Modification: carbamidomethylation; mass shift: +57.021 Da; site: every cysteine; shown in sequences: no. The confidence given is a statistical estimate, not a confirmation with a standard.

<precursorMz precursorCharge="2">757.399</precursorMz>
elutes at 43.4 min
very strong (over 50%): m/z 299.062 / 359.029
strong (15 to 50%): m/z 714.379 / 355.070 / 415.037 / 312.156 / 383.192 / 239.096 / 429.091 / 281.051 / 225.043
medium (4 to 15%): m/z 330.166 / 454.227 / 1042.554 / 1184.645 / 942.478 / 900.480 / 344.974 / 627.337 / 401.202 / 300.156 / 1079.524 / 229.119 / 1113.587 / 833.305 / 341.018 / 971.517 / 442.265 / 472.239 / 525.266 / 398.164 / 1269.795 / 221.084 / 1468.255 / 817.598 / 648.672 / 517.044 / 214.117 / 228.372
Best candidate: EK(+72.02)AAAASVPNADGLK
Certainty: 0.40
Other contenders: anything else - 0.60
Measured neutral mass: 1512.783 Da
Annotation: 214.117 int. AAA, 312.156 b2-H2O, 330.166 b2, 383.192 b3-H2O, 398.164 int. PNAD, 401.202 b3, 454.227 b4-H2O, 472.239 b4, 525.266 b5-H2O, 714.379 y7, 900.480 y9, 971.517 y10, 1042.554 y11, 1113.587 y12

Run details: The biological material was derived from Homo sapiens. Experimental condition: strain: HepG2; material: cells; health: hepatoblastoma; genotype: SIRT1 knockout; extract: lysine lactylation peptide enrichment (pan anti-Kla). enzyme=trypsin. These are HCD spectra acquired on Q Exactive HF.